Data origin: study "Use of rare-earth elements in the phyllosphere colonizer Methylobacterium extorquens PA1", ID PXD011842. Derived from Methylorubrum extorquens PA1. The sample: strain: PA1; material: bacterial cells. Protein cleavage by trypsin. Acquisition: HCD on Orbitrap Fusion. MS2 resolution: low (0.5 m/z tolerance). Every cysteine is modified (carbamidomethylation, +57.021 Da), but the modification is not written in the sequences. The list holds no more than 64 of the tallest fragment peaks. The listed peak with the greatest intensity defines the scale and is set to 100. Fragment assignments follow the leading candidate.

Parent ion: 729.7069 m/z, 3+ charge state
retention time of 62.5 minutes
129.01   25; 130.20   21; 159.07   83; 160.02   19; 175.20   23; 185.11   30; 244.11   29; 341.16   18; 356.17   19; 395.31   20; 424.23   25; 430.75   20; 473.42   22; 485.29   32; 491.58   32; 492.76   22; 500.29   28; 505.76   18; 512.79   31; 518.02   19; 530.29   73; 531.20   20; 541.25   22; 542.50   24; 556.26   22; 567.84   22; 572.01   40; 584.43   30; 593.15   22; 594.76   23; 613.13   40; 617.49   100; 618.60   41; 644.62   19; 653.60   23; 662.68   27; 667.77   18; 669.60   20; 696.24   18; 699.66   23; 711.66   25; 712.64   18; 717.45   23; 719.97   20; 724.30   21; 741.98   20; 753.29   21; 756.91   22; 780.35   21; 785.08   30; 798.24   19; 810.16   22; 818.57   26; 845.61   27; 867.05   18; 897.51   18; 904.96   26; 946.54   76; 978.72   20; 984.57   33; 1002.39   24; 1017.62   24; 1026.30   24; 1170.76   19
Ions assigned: 175.20 [y1+], 473.42 [y4+], 530.29 [y5+], 617.49 [y6+], 845.61 [y8+], 946.54 [y9+], 1017.62 [y10+], 485.29 [b5+], 897.51 [b9+], 984.57 [b10+], 1170.76 [b11+], 780.35 [b8-H2O+], 159.07 [imm. W], 531.20 [y5+ M+1], 618.60 [y6+ M+1]
Peptide candidates:
- IGGEKPDTVSWATDLSGGIQR 99%
Error: +1.0 ppm; Backbone bonds with an ion: 10 of 20; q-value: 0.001; Residues the ladder does not order: I1-K5, P6-V9, D14-L15, G18-Q20